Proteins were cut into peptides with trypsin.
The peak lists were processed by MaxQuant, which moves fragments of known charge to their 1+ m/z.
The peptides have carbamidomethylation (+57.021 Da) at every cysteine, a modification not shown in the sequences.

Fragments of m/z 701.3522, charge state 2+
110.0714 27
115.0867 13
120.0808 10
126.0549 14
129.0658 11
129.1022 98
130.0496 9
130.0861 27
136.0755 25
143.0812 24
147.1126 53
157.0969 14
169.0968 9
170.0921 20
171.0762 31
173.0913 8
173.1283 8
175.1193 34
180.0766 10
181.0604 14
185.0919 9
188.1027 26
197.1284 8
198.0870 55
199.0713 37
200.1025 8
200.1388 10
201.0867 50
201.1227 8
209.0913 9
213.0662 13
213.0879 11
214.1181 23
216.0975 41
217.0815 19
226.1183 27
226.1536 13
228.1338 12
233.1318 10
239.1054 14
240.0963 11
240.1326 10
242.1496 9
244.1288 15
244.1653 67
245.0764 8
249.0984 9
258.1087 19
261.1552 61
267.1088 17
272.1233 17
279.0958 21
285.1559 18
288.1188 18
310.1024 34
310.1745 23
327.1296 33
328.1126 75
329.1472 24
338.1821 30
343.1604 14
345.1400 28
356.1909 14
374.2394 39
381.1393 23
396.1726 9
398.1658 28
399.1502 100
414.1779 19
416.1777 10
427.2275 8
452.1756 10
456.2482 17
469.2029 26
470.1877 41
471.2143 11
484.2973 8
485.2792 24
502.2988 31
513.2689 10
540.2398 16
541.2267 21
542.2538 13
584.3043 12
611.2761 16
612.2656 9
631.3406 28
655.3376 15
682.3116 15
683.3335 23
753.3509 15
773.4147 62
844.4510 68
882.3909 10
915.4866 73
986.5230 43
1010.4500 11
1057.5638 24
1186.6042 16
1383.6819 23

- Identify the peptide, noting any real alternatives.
  QSEAAAAAAEQLNK
Posterior probability: 99%

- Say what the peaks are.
  147.11 y1 | 261.16 y2 | 374.24 y3 | 502.30 y4 | 631.34 y5 | 773.41 y7 | 844.45 y8 | 915.49 y9 | 986.52 y10 | 1057.56 y11 | 1186.60 y12 | 216.10 b2 | 345.14 b3 | 416.18 b4 | 129.10 y1-H2O | 130.09 y1-NH3 | 244.13 y2-NH3 | 198.09 b2-H2O | 199.07 b2-NH3 | 327.13 b3-H2O | 328.11 b3-NH3 | 398.17 b4-H2O | 399.15 b4-NH3 | 469.20 b5-H2O | 470.19 b5-NH3 | 540.24 b6-H2O | 541.23 b6-NH3 | 611.28 b7-H2O | 612.27 b7-NH3 | 682.31 b8-H2O | 753.35 b9-H2O | 882.39 b10-H2O | 1010.45 b11-H2O | 188.10 a2 | 115.09 AA-CO internal | 143.08 AA internal | 173.09 EA-CO internal | 200.14 LN-CO internal | 201.09 EA internal | 214.12 AAA internal | 217.08 SE internal | 228.13 LN internal | 240.10 EQ-H2O internal | 242.15 QL internal | 258.11 EQ internal | 272.12 EAA internal | 285.16 AAAA internal | 288.12 SEA internal | 329.15 AEQ internal | 343.16 EAAA internal | 356.19 QLN internal

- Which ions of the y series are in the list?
  y1, y2, y3, y4, y5, y7, y8, y9, y10, y11 and y12.